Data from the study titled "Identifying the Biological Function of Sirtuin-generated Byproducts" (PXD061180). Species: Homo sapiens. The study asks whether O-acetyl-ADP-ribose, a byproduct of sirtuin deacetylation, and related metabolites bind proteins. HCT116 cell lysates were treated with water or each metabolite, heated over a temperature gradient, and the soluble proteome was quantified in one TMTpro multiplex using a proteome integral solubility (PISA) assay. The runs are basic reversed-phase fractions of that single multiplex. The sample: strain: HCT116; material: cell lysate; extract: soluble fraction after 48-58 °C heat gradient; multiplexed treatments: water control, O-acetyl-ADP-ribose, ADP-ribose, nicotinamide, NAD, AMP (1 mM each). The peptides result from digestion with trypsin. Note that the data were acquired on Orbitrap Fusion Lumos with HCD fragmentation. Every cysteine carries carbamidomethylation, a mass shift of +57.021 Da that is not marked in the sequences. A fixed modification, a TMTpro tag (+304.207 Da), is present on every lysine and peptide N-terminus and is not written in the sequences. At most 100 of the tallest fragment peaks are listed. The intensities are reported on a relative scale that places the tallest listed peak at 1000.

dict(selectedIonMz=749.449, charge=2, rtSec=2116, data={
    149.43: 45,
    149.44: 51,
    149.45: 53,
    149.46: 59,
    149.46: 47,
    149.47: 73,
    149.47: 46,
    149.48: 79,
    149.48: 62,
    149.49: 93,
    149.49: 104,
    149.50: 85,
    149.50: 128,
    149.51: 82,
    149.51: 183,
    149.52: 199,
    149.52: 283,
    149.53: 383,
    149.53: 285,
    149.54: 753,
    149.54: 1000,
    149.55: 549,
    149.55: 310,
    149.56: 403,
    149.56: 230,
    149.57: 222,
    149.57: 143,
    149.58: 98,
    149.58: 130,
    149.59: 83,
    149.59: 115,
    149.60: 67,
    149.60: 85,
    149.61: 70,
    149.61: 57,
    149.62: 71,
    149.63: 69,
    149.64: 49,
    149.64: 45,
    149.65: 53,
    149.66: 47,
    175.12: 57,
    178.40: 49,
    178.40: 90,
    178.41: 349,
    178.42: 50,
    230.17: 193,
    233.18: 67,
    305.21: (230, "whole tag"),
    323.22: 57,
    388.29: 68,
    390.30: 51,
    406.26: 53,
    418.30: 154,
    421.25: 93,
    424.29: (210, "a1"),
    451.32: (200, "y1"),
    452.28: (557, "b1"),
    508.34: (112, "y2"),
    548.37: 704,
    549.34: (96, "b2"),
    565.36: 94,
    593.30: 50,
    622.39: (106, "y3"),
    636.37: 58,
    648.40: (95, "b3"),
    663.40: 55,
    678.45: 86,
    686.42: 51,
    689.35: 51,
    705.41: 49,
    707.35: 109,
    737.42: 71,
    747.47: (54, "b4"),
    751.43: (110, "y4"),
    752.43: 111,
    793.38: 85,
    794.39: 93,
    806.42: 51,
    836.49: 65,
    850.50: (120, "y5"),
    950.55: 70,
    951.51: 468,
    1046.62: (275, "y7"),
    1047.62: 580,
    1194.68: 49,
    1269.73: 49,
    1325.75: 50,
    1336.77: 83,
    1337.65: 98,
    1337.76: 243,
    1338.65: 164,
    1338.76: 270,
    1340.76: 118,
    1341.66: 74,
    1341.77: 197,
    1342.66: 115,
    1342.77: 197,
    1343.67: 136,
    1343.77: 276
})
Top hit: FPVVENGK
P(correct): 0.90
Modifications: only the fixed ones | Chemical formula: C57[13C]14H114N12[15N]4O18 | Theoretical neutral mass: 1496.8848 Da | Bond coverage: 7 of 7 | Protein's organism: Homo sapiens | Order taken from the database: none
Looks chimeric with: LMSTVDPK, charge 2, m/z 749.94; its peaks: y2 548.37, b3 636.37, y3 663.40, b4 737.42, b5 836.49, y6 950.55, b6 951.51